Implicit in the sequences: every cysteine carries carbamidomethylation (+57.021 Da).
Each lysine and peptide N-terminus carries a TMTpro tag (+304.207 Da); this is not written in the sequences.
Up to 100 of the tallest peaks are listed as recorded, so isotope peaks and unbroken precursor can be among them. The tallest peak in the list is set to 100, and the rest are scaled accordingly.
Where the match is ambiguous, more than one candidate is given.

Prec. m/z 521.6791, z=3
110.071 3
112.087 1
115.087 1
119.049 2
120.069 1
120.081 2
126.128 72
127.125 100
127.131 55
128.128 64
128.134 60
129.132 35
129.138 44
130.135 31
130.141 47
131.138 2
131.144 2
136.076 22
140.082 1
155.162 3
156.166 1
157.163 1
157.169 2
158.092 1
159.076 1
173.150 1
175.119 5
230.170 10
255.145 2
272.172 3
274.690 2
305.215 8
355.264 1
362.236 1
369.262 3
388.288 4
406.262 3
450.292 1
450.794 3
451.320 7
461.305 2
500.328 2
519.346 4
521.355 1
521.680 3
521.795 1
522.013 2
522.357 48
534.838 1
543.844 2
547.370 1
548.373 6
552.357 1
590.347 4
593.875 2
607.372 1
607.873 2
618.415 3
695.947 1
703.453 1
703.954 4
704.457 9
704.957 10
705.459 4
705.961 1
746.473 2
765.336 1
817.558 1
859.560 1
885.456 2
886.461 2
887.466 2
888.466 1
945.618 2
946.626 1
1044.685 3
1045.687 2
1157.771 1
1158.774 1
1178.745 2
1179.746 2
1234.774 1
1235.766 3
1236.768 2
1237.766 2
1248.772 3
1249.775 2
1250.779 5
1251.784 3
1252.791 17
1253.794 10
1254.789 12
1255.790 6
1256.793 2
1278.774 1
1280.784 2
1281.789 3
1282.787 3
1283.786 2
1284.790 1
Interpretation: TIVQLKPR
How sure: very likely
Competing matches: none
Mods: only the fixed ones; Mass error: -0.7 ppm; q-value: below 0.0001; Protein match: Microtubule-actin cross-linking factor 1, isoforms 1/2/3/4/5 (MACF1, Q9UPN3); Location: 854-861; Taxon: Homo sapiens
Peaks accounted for:
imm R-NH3	112.087
tag reporter	126.128
tag reporter	127.125
tag reporter	127.131
tag reporter	128.128
tag reporter	128.134
tag reporter	129.132
tag reporter	129.138
tag reporter	130.135
tag reporter	130.141
tag reporter	131.138
tag reporter	131.144
y1-NH3	158.092
y1	175.119
y2-NH3	255.145
y2	272.172
whole tag	305.215
b1	406.262
b2	519.346
precursor+++	521.680
precursor+++ M+1	522.013
b3	618.415
b4	746.473
y4	817.558
b5	859.560
y5	945.618
y5 M+1	946.626
y6	1044.685
y6 M+1	1045.687
y7	1157.771
y7 M+1	1158.774

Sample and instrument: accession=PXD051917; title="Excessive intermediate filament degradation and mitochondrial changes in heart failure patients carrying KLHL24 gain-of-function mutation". Sample organism: Homo sapiens. Protease: trypsin. Fragmentation was carried out by HCD, with Orbitrap Exploris 480 as the instrument.